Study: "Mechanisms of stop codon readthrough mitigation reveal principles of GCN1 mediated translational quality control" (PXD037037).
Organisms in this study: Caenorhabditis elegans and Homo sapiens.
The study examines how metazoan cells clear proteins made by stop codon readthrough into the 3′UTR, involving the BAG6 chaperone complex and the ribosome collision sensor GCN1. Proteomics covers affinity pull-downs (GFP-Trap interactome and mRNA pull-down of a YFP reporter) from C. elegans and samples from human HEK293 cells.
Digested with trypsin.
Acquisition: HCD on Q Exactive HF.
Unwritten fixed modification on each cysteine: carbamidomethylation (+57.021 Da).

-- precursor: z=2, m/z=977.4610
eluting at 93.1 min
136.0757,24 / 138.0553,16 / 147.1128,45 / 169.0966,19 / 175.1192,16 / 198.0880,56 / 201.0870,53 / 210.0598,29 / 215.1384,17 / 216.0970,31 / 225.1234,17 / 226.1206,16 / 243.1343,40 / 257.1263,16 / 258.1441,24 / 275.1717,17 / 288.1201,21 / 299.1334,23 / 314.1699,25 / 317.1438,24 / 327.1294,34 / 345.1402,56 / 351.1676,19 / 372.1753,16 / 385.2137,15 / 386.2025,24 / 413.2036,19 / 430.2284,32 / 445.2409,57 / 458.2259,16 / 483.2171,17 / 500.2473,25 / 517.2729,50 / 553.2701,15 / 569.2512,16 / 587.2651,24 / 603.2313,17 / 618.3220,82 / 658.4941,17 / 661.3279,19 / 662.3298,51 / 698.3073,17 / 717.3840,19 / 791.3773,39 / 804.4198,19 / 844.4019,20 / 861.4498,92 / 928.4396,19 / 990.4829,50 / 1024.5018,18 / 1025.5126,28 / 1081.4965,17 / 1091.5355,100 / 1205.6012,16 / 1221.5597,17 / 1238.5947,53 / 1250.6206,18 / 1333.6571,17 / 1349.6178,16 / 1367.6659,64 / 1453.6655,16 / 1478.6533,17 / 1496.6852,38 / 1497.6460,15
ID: GSAELEEFTEGSVTNQQK
Reliability: confident, 99%
PTMs: none; Molecular formula: C81H128N22O34; Monoisotopic mass: 1952.8963 Da; Error: +5.7 ppm; Bond coverage: 14 of 17; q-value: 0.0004; Protein: Phosphate transporter (pitr-3, Q17455); Observed mass: 1952.907 Da; Order not fixed by the main ion series: G1-A3, N15-Q16
Peak assignments: 147.1128 -> y1 +K, 275.1717 -> y2 +Q, 517.2729 -> y4 +NQ, 618.3220 -> y5 +T, 717.3840 -> y6 +V, 804.4198 -> y7 +S, 861.4498 -> y8 +G, 990.4829 -> y9 +E, 1091.5355 -> y10 +T, 1238.5947 -> y11 +F, 1367.6659 -> y12 +E, 1496.6852 -> y13 +E, 216.0970 -> b3 +GSA, 345.1402 -> b4 +E, 458.2259 -> b5 +L, 587.2651 -> b6 +E, 258.1441 -> y2-NH3, 386.2025 -> y3-NH3, 500.2473 -> y4-NH3, 844.4019 -> y8-NH3, 1221.5597 -> y11-NH3, 1349.6178 -> y12-H2O, 1478.6533 -> y13-H2O, 198.0880 -> b3-H2O, 327.1294 -> b4-H2O, 569.2512 -> b6-H2O, 698.3073 -> b7-H2O, 317.1438 -> a4, 430.2284 -> a5, 201.0870 -> internal AE, 215.1384 -> internal EL-CO, 225.1234 -> internal EL-H2O, 243.1343 -> internal EL, 257.1263 -> internal QQ, 288.1201 -> internal SAE, 314.1699 -> internal AEL, 372.1753 -> internal ELE